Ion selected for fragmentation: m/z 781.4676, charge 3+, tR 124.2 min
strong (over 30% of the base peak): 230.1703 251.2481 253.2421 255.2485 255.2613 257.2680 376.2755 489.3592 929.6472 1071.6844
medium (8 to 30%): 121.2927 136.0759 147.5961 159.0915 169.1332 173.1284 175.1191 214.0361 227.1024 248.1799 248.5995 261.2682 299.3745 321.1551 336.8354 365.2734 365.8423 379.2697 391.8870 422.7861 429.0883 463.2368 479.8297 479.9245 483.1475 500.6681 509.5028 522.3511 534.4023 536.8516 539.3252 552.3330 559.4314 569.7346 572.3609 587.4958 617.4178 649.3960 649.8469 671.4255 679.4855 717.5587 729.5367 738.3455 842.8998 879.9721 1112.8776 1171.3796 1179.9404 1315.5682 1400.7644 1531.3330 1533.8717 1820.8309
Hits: {"[TMT6plex]-K[TMT6plex]GISLNPEQWNQLK[TMT6plex]": "confident, 99%"}
Elemental formula: C98[13C]12H179N24[15N]3O28 | Mass error: +3.5 ppm | Intensity explained: 24% | Bonds covered: 7 of 13 | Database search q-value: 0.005 | Protein match: Activated RNA polymerase II transcriptional coactivator p15 (A0A3Q2GQN5) | Species: Cyprinodon variegatus
Explained peaks: 376.2755: y1, 489.3592: y2, 617.4178: y3, 379.2697: b3²⁺, 422.7861: b4²⁺, 1071.6844: b6, 649.3960: b8²⁺, 559.4314: a1, 729.5367: a3, 159.0915: Imm-W, 230.1703: whole tag

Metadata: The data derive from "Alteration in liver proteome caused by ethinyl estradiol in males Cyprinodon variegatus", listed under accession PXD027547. The sample originates from Cyprinodon variegatus. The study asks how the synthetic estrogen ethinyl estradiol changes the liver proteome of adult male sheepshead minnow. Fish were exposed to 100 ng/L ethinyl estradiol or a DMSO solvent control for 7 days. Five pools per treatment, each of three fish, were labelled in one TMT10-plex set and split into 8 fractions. Conditions of this sample: run type: fraction series; material: liver; sex: male; TMT mix: 5 ethinyl estradiol 100 ng/L pools and 5 solvent control (DMSO) pools; time: 7 days exposure. The sample was digested using trypsin. The instrument in this experiment was LTQ Orbitrap Elite.